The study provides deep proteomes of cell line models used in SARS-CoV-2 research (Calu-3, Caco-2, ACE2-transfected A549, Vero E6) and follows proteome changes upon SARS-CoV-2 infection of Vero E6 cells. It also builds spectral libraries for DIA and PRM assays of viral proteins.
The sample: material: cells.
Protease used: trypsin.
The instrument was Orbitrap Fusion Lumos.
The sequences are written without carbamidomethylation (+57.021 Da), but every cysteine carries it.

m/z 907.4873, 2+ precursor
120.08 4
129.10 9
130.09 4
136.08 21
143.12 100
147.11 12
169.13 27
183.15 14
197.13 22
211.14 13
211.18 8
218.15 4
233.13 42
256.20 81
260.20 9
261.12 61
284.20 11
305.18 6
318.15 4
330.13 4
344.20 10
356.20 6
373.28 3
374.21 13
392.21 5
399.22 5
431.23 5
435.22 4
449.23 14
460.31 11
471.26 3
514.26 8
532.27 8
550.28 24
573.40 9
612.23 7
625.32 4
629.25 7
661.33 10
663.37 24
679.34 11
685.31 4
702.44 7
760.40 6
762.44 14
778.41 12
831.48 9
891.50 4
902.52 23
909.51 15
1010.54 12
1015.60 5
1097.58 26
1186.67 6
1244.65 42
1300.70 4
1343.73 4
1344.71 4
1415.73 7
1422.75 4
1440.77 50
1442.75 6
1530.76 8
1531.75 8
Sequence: YPLPVFSTFVLTGSSAK
Reliability: 99%
Modified residues: none
Elemental formula: C87H132N18O24
Theoretical neutral mass: 1812.9662 Da
Backbone bonds with an ion: 15 of 16
Order not fixed by the main ion series: Y1-P2
Peak labels:
- y1, 147.11
- y2, 218.15
- y3, 305.18
- y4, 392.21
- y5, 449.23
- y6, 550.28
- y7, 663.37
- y8, 762.44
- y9, 909.51
- y10, 1010.54
- y11, 1097.58
- y12, 1244.65
- y13, 1343.73
- y14, 1440.77
- b2, 261.12
- b3, 374.21
- b4, 471.26
- b13, 1422.75
- y1-H2O, 129.10
- y1-NH3, 130.09
- y5-H2O, 431.23
- y6-H2O, 532.27
- y9-H2O, 891.50
- b3-H2O, 356.20
- a2, 233.13
- internal-PV-CO, 169.13
- internal-PL-CO, 183.15
- internal-PV, 197.13
- internal-PL, 211.14
- internal-PVF, 344.20
- internal-VFST, 435.22
- internal-PVFSTF, 679.34
- immonium F, 120.08
- immonium Y, 136.08